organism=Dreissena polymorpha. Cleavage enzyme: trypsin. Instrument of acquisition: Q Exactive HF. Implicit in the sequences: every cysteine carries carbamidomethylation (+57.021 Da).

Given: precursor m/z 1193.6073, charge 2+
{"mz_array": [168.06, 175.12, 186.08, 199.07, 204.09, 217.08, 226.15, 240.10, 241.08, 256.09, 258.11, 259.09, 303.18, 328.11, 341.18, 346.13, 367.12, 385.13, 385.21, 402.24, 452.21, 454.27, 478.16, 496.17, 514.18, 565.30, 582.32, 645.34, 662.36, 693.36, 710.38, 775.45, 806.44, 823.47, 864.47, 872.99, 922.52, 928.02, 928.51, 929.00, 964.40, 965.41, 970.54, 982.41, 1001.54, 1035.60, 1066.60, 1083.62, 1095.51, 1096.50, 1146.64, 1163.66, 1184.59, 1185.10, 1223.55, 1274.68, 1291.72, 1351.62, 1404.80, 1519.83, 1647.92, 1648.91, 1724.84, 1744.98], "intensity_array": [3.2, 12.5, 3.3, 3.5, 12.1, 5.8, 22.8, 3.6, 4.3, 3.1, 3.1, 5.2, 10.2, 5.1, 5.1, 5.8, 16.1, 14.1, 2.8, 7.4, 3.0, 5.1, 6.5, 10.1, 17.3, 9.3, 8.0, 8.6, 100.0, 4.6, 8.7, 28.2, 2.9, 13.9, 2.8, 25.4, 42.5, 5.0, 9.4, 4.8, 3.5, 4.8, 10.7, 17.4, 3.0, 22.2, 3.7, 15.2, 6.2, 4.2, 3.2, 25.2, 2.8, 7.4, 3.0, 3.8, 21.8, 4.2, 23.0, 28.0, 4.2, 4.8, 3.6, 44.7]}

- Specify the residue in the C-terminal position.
  R (arginine).

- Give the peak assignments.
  [(175.12, "y1"), (303.18, "y2"), (402.24, "y3"), (565.30, "y4"), (662.36, "y5"), (775.45, "y6"), (922.52, "y7"), (1035.60, "y8"), (1163.66, "y9"), (1291.72, "y10"), (1404.80, "y11"), (1519.83, "y12"), (1647.92, "y13"), (1744.98, "y14"), (872.99, "y14²⁺"), (1001.54, "y16²⁺"), (256.09, "b3"), (385.13, "b4"), (514.18, "b5"), (982.41, "b9"), (1223.55, "b11"), (1351.62, "b12"), (1724.84, "b15"), (645.34, "y5-NH3"), (1274.68, "y10-NH3"), (864.47, "y14-NH3²⁺"), (928.02, "y15-H2O²⁺"), (928.51, "y15-NH3²⁺"), (367.12, "b4-H2O"), (496.17, "b5-H2O"), (964.40, "b9-H2O"), (1184.59, "prec-H2O²⁺"), (1185.10, "prec-NH3²⁺"), (199.07, "SE-H2O internal"), (217.08, "SE internal"), (226.15, "PK internal"), (240.10, "EQ-H2O internal"), (241.08, "EE-H2O internal"), (258.11, "EQ internal"), (259.09, "EE internal"), (328.11, "SEE-H2O internal"), (341.18, "PKD internal"), (346.13, "SEE internal"), (454.27, "PKDL internal"), (582.32, "PKDLQ internal"), (710.38, "PKDLQQ internal"), (1648.91, "y13+i")]

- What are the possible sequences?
  [Gln->pyro-Glu]-QGSEEQPKDLQQIFLPYVQR (99%)

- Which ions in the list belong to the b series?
  b3, b4, b5, b9, b11, b12 and b15.

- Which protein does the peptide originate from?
  Uncharacterized protein (DPMN_121836, A0A9D4GNJ1), residues 324 to 343.